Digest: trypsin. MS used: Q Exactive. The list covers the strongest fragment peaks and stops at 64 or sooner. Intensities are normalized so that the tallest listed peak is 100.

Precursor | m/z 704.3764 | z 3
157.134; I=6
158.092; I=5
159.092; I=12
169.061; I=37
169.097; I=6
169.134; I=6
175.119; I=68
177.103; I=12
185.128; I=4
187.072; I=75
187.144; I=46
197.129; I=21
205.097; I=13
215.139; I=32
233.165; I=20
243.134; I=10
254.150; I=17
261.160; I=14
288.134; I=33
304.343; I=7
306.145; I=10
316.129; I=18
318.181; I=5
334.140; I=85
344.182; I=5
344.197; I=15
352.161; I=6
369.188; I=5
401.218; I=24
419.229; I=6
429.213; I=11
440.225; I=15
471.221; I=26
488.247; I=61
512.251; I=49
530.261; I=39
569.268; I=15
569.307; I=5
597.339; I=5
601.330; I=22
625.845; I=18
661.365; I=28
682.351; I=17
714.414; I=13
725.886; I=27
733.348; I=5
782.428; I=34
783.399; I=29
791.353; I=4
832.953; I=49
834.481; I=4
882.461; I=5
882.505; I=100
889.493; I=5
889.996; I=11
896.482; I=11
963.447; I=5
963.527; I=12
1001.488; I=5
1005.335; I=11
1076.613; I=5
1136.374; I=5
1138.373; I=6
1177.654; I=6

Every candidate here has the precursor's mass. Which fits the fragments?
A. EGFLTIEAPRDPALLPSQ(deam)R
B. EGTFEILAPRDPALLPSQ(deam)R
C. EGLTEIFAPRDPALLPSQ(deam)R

A
Matched b and y ions: 12 for A, 8 for B and 8 for C.

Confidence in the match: 0.95
Fragment assignments: y8 = 882.505, b3 = 334.140, b2 = 187.072, y1 = 175.119, y4 = 488.247, y15^2+ = 832.953, int LT-CO = 187.144, b5-H2O = 530.261, b2-H2O = 169.061, y14^2+ = 782.428, int LT = 215.139, y18^3+ = 661.365, y13^2+ = 725.886, y4-NH3 = 471.221, y5 = 601.330, int LT-H2O = 197.129, int FL-CO = 233.165, y11^2+ = 625.845, b3-H2O = 316.129, int APRD = 440.225, int FL = 261.160, y6 = 714.414, int GF = 205.097, int GF-CO = 177.103, b4-H2O = 429.213, int IE = 243.134, a3 = 306.145, int GFLT = 419.229, int AL-CO = 157.134, int AP = 169.097, y1-NH3 = 158.092, int PRD = 369.188, int GFL = 318.181, y16^2+ = 889.493, int TIE = 344.182, int AL = 185.128